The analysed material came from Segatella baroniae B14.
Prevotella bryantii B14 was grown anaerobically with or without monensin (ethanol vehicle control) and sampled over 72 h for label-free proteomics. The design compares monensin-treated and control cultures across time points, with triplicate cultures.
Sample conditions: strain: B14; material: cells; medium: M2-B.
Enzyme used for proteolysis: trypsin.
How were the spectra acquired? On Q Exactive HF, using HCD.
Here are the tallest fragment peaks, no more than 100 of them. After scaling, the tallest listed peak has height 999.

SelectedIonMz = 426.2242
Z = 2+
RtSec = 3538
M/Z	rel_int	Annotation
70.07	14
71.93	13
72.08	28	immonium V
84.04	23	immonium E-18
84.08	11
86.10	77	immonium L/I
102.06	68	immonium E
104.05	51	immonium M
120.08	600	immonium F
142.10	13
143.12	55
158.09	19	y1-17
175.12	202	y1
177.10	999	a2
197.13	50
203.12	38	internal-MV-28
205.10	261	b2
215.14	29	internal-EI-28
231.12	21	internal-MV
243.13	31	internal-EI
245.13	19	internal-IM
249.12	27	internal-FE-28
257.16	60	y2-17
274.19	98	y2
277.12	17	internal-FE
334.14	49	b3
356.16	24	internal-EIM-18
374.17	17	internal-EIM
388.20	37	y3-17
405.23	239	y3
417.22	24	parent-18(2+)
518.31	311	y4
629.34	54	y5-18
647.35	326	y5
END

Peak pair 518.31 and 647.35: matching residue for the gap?
The match is glutamate (E): gap 129.04, residue mass 129.04.

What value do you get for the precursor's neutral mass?
It comes to 850.434 Da, via (m/z − 1.00728) × 2.

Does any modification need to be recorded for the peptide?
No, nothing to report.

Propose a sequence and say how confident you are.
GFEIMVR
Confidence: 99%
Alternative assignments: none close

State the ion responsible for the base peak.
The ion observed at m/z 177.10 is a2. It represents the first 2 residues (GF), charge 1+, minus CO.

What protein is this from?
Exo-1,4-beta glucosidase (PBR_0352, D8DY03), residues 225 to 231.